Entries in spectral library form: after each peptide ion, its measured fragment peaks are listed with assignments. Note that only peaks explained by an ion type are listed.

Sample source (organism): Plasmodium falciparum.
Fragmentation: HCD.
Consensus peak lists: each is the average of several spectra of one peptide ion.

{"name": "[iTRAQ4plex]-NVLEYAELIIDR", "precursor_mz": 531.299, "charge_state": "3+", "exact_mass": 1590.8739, "peaks": {"136.076": [739, "imm Y"],"145.108": [30, "tag ion"],"158.093": [44, "y1-NH3"],"173.092": [35, "internal AE-CO"],"175.119": [509, "y1"],"199.181": [150, "internal LI-CO"],"201.087": [111, "internal AE"],"207.113": [51, "internal YA-CO"],"215.139": [50, "internal LE-CO"],"227.176": [69, "internal LI"],"229.119": [32, "internal ID"],"235.108": [42, "internal YA"],"243.134": [59, "internal LE"],"258.661": [24, "y4^2"],"259.153": [131, "b1"],"273.120": [118, "y2-NH3"],"290.146": [147, "y2"],"314.171": [26, "internal AEL"],"330.226": [61, "a2"],"342.203": [18, "internal VLE"],"356.218": [45, "internal ELI"],"358.221": [369, "b2"],"364.150": [30, "internal EYA"],"386.204": [74, "y3-NH3"],"403.230": [625, "y3"],"443.310": [77, "a3"],"469.300": [22, "internal ELII"],"471.306": [349, "b3"],"499.288": [24, "y4-NH3"],"516.314": [719, "y4"],"572.354": [63, "a4"],"600.348": [999, "b4"],"629.399": [462, "y5"],"735.417": [69, "a5"],"740.432": [89, "y6-H2O"],"758.442": [350, "y6"],"763.412": [443, "b5"],"829.479": [135, "y7"],"834.450": [240, "b6"],"935.494": [24, "a7"],"963.492": [206, "b7"],"992.547": [25, "y8"],"1076.578": [19, "b8"]}}
Posterior probability: 0.99

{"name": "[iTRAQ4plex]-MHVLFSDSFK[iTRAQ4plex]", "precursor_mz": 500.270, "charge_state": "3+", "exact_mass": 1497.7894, "peaks": {"145.109": [175, "tag ion"],"175.072": [107, "internal SD-CO"],"203.067": [123, "internal SD"],"207.114": [202, "internal FS-CO"],"233.166": [93, "internal LF-CO"],"235.109": [165, "internal FS"],"237.136": [37, "internal HV"],"256.643": [237, "b3^2"],"261.161": [43, "internal LF"],"290.099": [54, "internal SDS"],"291.215": [961, "y1"],"313.185": [412, "b4^2"],"413.210": [815, "b2"],"438.284": [483, "y2"],"484.284": [125, "a3"],"507.308": [65, "y3-H2O"],"512.279": [999, "b3"],"522.264": [79, "b8-H2O^2"],"525.317": [857, "y3"],"597.369": [45, "a4"],"622.331": [58, "y4-H2O"],"625.363": [509, "b4"],"640.344": [515, "y4"],"709.366": [122, "y5-H2O"],"727.377": [892, "y5"],"856.436": [98, "y6-H2O"],"874.446": [423, "y6"]}}
Posterior probability: 0.99

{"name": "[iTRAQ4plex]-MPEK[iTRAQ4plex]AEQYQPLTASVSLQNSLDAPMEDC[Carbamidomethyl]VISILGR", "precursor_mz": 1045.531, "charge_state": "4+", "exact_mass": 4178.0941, "peaks": {"136.076": [97, "imm Y"],"145.109": [98, "tag ion"],"158.092": [95, "y1-NH3"],"173.129": [132, "internal SL-CO"],"175.119": [151, "y1"],"183.150": [95, "internal PL-CO"],"201.106": [86, "internal PM-CO"],"201.123": [70, "internal SL"],"202.082": [54, "internal NS"],"211.144": [65, "internal PL"],"215.114": [72, "y2-NH3"],"229.101": [95, "internal PM"],"232.141": [134, "y2"],"358.143": [61, "internal PME"],"473.170": [191, "internal PMED"],"487.765": [64, "b6^2"],"502.245": [54, "b3"],"545.341": [779, "y5"],"551.795": [196, "b7^2"],"633.202": [56, "internal PMEDC[Carbamidomethyl]"],"633.326": [198, "b8^2"],"658.426": [388, "y6"],"688.353": [56, "b9-H2O^2"],"695.347": [280, "y12^2"],"697.355": [999, "b9^2"],"730.866": [55, "y13^2"],"731.369": [56, "y13^2+i"],"745.884": [85, "b10^2"],"757.494": [118, "y7"],"774.445": [55, "b4"],"802.424": [297, "b11^2"],"843.942": [235, "b12-H2O^2"],"852.950": [126, "b12^2"],"879.461": [226, "b13-H2O^2"],"888.467": [111, "b13^2"],"917.527": [180, "y8"],"922.977": [299, "b14-H2O^2"],"931.984": [118, "b14^2"],"972.510": [153, "b15-H2O^2"],"974.523": [88, "b6"],"1016.026": [128, "b16-H2O^2"],"1025.032": [67, "b16^2"],"1032.552": [136, "y9"],"1161.593": [77, "y10"],"1389.686": [170, "y12"],"1393.700": [75, "b9"]}}
Posterior probability: 0.99